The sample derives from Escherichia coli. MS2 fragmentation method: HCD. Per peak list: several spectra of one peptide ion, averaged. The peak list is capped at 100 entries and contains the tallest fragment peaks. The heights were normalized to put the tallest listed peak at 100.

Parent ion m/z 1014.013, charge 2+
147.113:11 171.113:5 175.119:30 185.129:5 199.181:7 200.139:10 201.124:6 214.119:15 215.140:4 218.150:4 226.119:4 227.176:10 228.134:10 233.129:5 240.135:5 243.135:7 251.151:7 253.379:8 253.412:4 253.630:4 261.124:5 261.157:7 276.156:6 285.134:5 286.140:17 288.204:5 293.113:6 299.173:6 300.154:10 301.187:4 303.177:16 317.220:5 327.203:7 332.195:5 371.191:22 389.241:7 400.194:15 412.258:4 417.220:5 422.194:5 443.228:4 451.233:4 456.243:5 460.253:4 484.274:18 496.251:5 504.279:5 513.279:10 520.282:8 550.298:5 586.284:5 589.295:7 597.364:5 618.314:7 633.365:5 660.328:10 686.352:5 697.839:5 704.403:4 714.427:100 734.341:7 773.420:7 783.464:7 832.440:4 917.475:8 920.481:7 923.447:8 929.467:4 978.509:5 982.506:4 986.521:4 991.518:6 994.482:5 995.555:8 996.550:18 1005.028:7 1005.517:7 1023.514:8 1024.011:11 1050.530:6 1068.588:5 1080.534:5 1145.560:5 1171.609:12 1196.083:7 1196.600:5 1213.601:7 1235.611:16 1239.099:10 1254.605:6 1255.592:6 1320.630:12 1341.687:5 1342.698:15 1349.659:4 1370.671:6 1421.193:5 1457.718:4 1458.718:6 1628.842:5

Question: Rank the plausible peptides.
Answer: AVDLSAEKYC(+57.02)SVALMLEK
Conf.: confident, 99%
Competing matches: none

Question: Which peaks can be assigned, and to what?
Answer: 147.113 [y1], 171.113 [b2], 276.156 [y2], 286.140 [b3], 389.241 [y3], 520.282 [y4], 633.365 [y5], 697.839 [b13^2+], 704.403 [y6], 978.509 [y17^2+], 1050.530 [y9], 1213.601 [y10], 1341.687 [y11]

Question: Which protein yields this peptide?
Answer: Protein YhfA (yhfA, P0ADX1), residues 104 to 121.

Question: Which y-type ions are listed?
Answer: y1, y2, y3, y4, y5, y6, y9, y10, y11 and y17.

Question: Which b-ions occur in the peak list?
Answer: b2, b3 and b13.